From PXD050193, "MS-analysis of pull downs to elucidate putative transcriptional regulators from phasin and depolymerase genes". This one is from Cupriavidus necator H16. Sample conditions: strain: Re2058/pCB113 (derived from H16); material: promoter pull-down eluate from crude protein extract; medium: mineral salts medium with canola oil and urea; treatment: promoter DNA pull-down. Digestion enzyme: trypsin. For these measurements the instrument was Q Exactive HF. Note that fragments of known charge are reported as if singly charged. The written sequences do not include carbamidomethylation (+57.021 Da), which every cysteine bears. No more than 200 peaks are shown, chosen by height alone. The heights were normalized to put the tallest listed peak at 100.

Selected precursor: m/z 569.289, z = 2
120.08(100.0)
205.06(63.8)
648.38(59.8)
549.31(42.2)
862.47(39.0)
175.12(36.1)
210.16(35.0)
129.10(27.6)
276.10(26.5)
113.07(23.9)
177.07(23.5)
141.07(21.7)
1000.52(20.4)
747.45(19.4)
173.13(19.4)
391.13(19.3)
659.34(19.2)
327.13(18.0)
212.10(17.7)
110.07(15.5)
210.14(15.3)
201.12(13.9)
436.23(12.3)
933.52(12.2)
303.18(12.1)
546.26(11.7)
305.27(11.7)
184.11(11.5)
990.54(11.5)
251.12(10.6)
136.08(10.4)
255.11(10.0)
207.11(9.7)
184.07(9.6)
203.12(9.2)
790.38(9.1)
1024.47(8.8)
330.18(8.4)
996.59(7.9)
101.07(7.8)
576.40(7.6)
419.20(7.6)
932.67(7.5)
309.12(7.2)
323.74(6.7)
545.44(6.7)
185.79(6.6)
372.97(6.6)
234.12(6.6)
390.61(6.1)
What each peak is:
175.12  y1 +R
436.23  y3 +NF
549.31  y4 +L
648.38  y5 +V
747.45  y6 +V
862.47  y7 +D
933.52  y8 +A
990.54  y9 +G
205.06  b2 +M[+15.9949]G
276.10  b3 +A
391.13  b4 +D
141.07  b2-CH4SO
212.10  b3-CH4SO
327.13  b4-CH4SO
177.07  a2
120.08  imm. F
Plausible peptides:
  M[+15.9949]GADVVLNFR (confidence 0.99)
Formula: C49H80N14O15S
Theoretical neutral mass: 1136.5648 Da
Share of listed intensity explained: 56%
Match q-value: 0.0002
Source protein: Alcohol dehydrogenase (adh, Q0KDL6)
Organism: Cupriavidus necator
Order not fixed by the main ion series: N8-F9